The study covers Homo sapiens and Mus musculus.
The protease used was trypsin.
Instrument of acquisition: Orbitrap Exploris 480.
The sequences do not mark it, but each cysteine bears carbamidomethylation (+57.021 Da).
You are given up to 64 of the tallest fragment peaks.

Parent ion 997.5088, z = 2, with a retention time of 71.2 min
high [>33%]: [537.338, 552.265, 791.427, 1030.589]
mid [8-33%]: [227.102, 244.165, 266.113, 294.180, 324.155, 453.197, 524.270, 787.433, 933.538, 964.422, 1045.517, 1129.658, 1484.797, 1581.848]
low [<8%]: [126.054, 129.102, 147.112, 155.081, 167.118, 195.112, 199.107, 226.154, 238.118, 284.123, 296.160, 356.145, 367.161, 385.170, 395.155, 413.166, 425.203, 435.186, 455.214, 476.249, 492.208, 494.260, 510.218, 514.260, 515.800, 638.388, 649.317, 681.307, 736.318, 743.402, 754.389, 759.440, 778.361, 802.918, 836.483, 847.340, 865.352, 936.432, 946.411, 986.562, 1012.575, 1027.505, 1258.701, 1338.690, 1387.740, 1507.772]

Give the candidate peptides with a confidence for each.
EGPEPPEEVPPPTTPPVPK
ID confidence: 99%

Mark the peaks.
129.102 y1-H2O, 147.112 y1, 155.081 internal GP, 167.118 internal PP-CO, 195.112 internal PP, 199.107 internal PT, 226.154 y2-H2O, 227.102 internal PE, 244.165 y2, 266.113 b3-H2O, 284.123 b3, 294.180 internal VPP, 296.160 internal PPT, 324.155 internal PEP, 356.145 internal PEE, 385.170 a4, 395.155 b4-H2O, 413.166 b4, 453.197 internal EPPE, 455.214 internal PEEV, 492.208 b5-H2O, 494.260 internal PPPTT, 510.218 b5, 515.800 y10++, 537.338 y5, 552.265 internal PPEEV, 638.388 y6, 649.317 internal PPEEVP, 736.318 b7, 791.427 y15++, 836.483 y8, 847.340 b8-H2O, 865.352 b8, 933.538 y9, 936.432 a9, 946.411 b9-H2O, 964.422 b9, 1012.575 y10-H2O, 1030.589 y10, 1129.658 y11, 1258.701 y12, 1387.740 y13, 1484.797 y14, 1581.848 y15

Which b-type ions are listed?
b3, b4, b5, b7, b8 and b9.

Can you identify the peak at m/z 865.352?
m/z 865.352 is due to b8, that is, the first 8 residues (EGPEPPEE), charge 1+.